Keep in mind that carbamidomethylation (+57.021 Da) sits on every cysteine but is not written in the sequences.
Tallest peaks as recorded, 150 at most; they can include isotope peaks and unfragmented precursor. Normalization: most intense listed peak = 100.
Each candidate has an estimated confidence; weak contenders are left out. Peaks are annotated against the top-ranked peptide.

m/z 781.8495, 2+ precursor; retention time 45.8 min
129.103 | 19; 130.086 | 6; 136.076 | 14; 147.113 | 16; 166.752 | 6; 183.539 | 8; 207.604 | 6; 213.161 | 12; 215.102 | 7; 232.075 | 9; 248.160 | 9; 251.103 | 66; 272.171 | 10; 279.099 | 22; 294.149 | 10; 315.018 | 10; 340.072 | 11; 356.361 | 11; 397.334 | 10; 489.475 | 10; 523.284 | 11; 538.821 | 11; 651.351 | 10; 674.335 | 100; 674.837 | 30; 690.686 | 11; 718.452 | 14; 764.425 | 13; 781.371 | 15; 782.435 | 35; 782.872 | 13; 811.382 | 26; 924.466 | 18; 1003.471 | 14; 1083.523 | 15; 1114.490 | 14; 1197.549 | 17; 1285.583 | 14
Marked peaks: 147.113 = y1, 248.160 = y2, 523.284 = y4, 651.351 = y5, 811.382 = y6, 924.466 = y7, 1197.549 = y10, 279.099 = b2, 129.103 = y1-H2O, 130.086 = y1-NH3, 251.103 = a2, 136.076 = imm(Y)
Match: DYSDGTICQFQTK (99%)
Modifications: only the fixed ones; Monoisotopic mass: 1561.6719 Da; Mass error: +8.0 ppm; Share of listed intensity explained: 36%; Backbone bonds with an ion: 8 of 12; From protein: Golgin subfamily A member 7B (GOLGA7B, Q9D428); Position in protein: 26-38; Measured neutral mass: 1561.684 Da; Stretches of unproven order: D1-Y2, D4-T6, F10-Q11

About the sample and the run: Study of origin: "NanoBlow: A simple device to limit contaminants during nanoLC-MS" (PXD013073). The sample analysed here came from Mus musculus. Conditions of this sample: material: brain tryptic digest; dose: 100 ng peptide injected. Proteolysis: trypsin. Precursors were fragmented using HCD; instrument: Q Exactive.